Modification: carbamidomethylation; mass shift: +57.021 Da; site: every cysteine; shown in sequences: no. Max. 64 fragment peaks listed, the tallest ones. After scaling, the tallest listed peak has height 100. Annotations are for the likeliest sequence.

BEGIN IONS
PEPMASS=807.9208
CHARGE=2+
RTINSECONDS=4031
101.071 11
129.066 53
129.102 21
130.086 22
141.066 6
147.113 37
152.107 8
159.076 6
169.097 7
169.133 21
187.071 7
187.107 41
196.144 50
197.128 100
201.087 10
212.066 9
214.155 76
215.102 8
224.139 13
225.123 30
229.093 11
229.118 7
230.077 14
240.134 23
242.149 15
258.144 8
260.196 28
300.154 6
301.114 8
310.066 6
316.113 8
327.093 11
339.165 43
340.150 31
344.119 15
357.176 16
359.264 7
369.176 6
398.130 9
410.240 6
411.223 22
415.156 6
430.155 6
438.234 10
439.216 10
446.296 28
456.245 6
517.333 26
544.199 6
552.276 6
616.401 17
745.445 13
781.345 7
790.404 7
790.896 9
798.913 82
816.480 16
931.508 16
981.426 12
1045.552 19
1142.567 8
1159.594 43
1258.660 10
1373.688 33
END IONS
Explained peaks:
101.07 → a1
129.10 → y1-H2O
130.09 → y1-NH3
141.07 → int(AS-H2O)
147.11 → y1
159.08 → int(AS)
169.10 → int(SV-H2O)
187.07 → int(DA)
187.11 → int(SV)
201.09 → int(AE)
214.16 → a2
215.10 → int(DV)
224.14 → b2-H2O
225.12 → b2-NH3
229.09 → int(NN)
229.12 → int(ID)
230.08 → int(ND)
240.13 → int(VAS-H2O)
242.15 → b2
258.14 → int(VAS)
260.20 → y2
300.15 → int(AEV)
301.11 → int(NDA)
316.11 → int(DAE)
339.17 → b3-H2O
340.15 → b3-NH3
344.12 → int(NND)
357.18 → b3
359.26 → y3
415.16 → int(NNDA)
430.16 → int(NDAE)
438.23 → b4-H2O
439.22 → b4-NH3
446.30 → y4
456.25 → b4
517.33 → y5
552.28 → b5-H2O
616.40 → y6
745.45 → y7
781.35 → b7-H2O
798.91 → prec-H2O++
816.48 → y8
931.51 → y9
981.43 → b9-H2O
1045.55 → y10
1142.57 → y11-NH3
1159.59 → y11
1258.66 → y12
1373.69 → y13
Plausible peptides:
#1 QIDVNNDAEVASVIK (confidence 0.99)
Molecular formula: C68H115N19O26; Calculated monoisotopic mass: 1613.8261 Da; Mass error: +0.6 ppm; Share of listed intensity explained: 74%; Bond coverage: 13 of 14; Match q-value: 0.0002; Protein: T-complex protein 1 subunit gamma (bma-cct-3, A0A0K0IYP4); Organism: Brugia malayi; Measured neutral mass: 1613.827 Da; Residues whose order the peaks leave open: Q1-I2

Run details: The sample was sourced from Brugia malayi. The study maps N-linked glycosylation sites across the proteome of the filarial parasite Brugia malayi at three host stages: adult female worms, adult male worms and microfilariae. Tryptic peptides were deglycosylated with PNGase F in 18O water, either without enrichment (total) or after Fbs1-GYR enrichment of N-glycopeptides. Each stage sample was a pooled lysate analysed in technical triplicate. Proteins were cut into peptides with trypsin. Recorded with HCD fragmentation (instrument: Q Exactive).